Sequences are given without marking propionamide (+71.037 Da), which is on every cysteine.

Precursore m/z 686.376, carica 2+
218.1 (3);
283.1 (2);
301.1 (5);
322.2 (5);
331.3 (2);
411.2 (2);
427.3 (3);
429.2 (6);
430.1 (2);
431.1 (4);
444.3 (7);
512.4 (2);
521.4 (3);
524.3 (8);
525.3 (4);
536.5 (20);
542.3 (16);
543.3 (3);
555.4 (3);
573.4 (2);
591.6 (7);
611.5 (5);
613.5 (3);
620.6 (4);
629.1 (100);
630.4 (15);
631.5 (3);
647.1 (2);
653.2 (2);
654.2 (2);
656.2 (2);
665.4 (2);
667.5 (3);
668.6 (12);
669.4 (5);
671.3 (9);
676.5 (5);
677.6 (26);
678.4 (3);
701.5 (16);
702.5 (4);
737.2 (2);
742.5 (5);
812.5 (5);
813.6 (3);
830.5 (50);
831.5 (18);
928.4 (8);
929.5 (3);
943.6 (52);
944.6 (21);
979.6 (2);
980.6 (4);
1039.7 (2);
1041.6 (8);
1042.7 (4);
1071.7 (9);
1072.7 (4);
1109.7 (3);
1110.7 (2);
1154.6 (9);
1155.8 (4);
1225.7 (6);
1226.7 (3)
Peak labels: 218.1 [y(2)], 283.1 [b(3)-H2O], 301.1 [b(3)], 331.3 [y(3)], 411.2 [b(4)-H2O], 427.3 [y(4)-NH3], 429.2 [b(4)], 430.1 [b(4) 13C], 444.3 [y(4)], 524.3 [b(5)-H2O], 536.5 [y(10)²⁺], 542.3 [b(5)], 543.3 [b(5) 13C], 555.4 [y(5)-H2O], 573.4 [y(5)], 629.1 [y(12)²⁺], 630.4 [y(6)], 631.5 [y(6) 13C], 671.3 [b(6)], 677.6 [p-H2O²⁺], 701.5 [y(7)], 702.5 [y(7) 13C], 742.5 [b(7)], 812.5 [y(8)-H2O], 813.6 [y(8)-H2O 13C], 830.5 [y(8)], 831.5 [y(8) 13C], 928.4 [b(9)], 929.5 [b(9) 13C], 943.6 [y(9)], 944.6 [y(9) 13C], 1041.6 [b(10)], 1042.7 [b(10) 13C], 1071.7 [y(10)], 1072.7 [y(10) 13C], 1154.6 [b(11)], 1155.8 [b(11) 13C], 1225.7 [b(12)], 1226.7 [b(12) 13C]
Candidate peptides:
1) DGQKIEAGELIAK (prob. 99%)
Modifications: none; Elemental formula: C59H102N16O21; Monoisotopic mass: 1370.7405 Da; Matched intensity: 84%; Bond coverage: 11 of 12; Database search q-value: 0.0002; Stretches of unproven order: G2-Q3

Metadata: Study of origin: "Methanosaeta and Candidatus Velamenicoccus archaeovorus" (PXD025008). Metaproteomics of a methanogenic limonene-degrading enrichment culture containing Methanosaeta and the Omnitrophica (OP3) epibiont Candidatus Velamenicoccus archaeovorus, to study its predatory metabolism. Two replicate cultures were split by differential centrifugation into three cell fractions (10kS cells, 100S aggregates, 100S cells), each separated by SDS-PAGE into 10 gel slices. Recorded for this sample: run type: fraction series; organism: Methanosaeta and Candidatus Velamenicoccus archaeovorus (enrichment culture); material: cells; medium: methanogenic medium with limonene as carbon source; extract: 10 000 S pellet (10kS cells); fraction: gel slice 02. The peptides come from proteins digested with trypsin. Instrument: LTQ Orbitrap Velos (fragmentation by CID). Expect fragment mass errors of up to 0.5 m/z.